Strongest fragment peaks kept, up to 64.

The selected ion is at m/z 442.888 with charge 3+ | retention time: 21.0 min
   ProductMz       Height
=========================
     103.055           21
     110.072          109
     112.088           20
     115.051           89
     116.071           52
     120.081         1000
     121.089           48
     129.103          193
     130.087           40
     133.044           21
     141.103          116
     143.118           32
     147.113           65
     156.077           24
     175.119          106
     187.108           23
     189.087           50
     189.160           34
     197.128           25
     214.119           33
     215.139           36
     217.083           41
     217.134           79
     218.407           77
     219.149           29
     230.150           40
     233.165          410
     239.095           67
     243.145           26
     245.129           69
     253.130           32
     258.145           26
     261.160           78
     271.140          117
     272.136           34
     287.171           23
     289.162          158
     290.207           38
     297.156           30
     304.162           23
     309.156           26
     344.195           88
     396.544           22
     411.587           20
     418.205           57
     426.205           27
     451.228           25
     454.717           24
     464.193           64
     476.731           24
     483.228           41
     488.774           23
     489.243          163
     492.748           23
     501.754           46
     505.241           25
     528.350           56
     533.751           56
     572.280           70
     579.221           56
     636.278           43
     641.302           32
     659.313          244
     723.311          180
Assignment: FLTK[+114.0429]SM[+15.9949]AENR (confidence 99%)
Mods: a diglycine remnant of ubiquitin on K4 and oxidation on M6 | Theoretical neutral mass: 1325.6398 Da | Explained intensity: 58% | Backbone bonds with an ion: 8 of 9 | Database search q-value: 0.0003 | Species: Homo sapiens
Peaks accounted for: y1 at 175.119, y2 at 289.162, y3 at 418.205, y4 at 489.243, y5 at 636.278, y6 at 723.311, y7^2 at 483.228, y8^2 at 533.751, b2 at 261.160, y2-17 at 272.136, y5-64 at 572.280, y6-64 at 659.313, y7-64^2 at 451.228, y8-64^2 at 501.754, b3-18 at 344.195, a2 at 233.165, internal-LT-18 at 197.128, internal-LT at 215.139, imm(R-17) at 112.088, imm(F) at 120.081

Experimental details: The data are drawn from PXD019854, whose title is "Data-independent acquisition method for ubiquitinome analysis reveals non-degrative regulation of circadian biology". The sample under study is from Homo sapiens. The peptides result from digestion with trypsin. The spectra come from Q Exactive, and fragmentation was by HCD.